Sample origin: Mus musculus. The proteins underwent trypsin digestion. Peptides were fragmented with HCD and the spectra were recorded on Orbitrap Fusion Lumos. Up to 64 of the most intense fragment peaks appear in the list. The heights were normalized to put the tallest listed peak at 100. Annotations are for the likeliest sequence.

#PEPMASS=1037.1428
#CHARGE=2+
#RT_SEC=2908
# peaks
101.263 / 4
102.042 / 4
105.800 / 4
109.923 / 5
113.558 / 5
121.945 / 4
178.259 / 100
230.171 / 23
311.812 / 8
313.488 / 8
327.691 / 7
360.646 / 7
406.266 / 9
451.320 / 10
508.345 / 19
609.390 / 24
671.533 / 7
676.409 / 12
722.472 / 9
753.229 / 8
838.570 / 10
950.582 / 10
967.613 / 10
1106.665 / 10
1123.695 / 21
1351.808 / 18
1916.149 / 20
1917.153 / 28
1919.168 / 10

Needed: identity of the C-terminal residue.
It is lysine (K).

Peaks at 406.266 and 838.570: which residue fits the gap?
Gap 432.304: lysine (K) with a TMTpro tag, residue mass 432.302.

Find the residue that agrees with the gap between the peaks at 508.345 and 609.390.
The separation is 101.045, consistent with threonine (T) at residue mass 101.048.

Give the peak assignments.
y_1 451.320, y_2 508.345, y_3 609.390, y_4 722.472, y_6 950.582, y_8 1106.665, b_1 406.266, b_2 838.570, b_3 967.613, b_5 1123.695, b_7 1351.808, b_7^2 676.409

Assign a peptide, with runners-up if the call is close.
[TMTpro]-TK[TMTpro]EGVVEITGK[TMTpro]
Probability correct: 0.99